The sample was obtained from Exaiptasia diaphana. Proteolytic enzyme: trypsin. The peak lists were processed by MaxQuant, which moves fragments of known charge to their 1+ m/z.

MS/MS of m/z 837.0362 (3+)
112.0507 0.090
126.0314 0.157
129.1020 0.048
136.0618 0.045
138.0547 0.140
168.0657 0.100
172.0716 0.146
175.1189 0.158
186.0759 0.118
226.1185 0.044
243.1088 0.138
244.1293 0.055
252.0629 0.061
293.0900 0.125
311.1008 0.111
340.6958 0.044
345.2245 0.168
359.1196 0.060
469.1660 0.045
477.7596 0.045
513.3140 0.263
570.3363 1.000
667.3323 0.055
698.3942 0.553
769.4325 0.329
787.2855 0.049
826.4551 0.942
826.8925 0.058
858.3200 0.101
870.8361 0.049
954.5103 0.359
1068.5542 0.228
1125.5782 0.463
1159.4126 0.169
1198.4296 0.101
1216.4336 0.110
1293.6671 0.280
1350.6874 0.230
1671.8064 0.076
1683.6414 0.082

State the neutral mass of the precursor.
With 1.00728 as the proton mass, (m/z − 1.00728) × 3 = 2508.087 Da.

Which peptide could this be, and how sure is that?
NGAN[Deamidated]GADGEAGEDGPAGNQGAQGPAGLR
Confidence: fairly high

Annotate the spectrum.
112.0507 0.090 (none)
126.0314 0.157 (none)
129.1020 0.048 (none)
136.0618 0.045 (none)
138.0547 0.140 (none)
168.0657 0.100 (none)
172.0716 0.146 (b2)
175.1189 0.158 (y1)
186.0759 0.118 (none)
226.1185 0.044 (int GPA)
243.1088 0.138 (b3)
244.1293 0.055 (none)
252.0629 0.061 (none)
293.0900 0.125 (none)
311.1008 0.111 (none)
340.6958 0.044 (none)
345.2245 0.168 (y3)
359.1196 0.060 (int N[Deamidated]GAD)
469.1660 0.045 (b6-NH3)
477.7596 0.045 (y10 2+)
513.3140 0.263 (y5)
570.3363 1.000 (y6)
667.3323 0.055 (y15-NH3 2+)
698.3942 0.553 (y7)
769.4325 0.329 (y8)
787.2855 0.049 (b9)
826.4551 0.942 (y9)
826.8925 0.058 (none)
858.3200 0.101 (b10)
870.8361 0.049 (none)
954.5103 0.359 (y10)
1068.5542 0.228 (y11)
1125.5782 0.463 (y12)
1159.4126 0.169 (b13)
1198.4296 0.101 (b14-H2O)
1216.4336 0.110 (b14)
1293.6671 0.280 (y14)
1350.6874 0.230 (y15)
1671.8064 0.076 (none)
1683.6414 0.082 (b19)

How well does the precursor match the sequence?
Since the calculated m/z is 837.0360, the error works out to +0.2 ppm.

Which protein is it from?
Fibrillar collagen NC1 domain-containing protein (A0A913Y6A2), residues 667 to 694; the same sequence is also encoded elsewhere (other genes: 1).

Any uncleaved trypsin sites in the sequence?
It has none.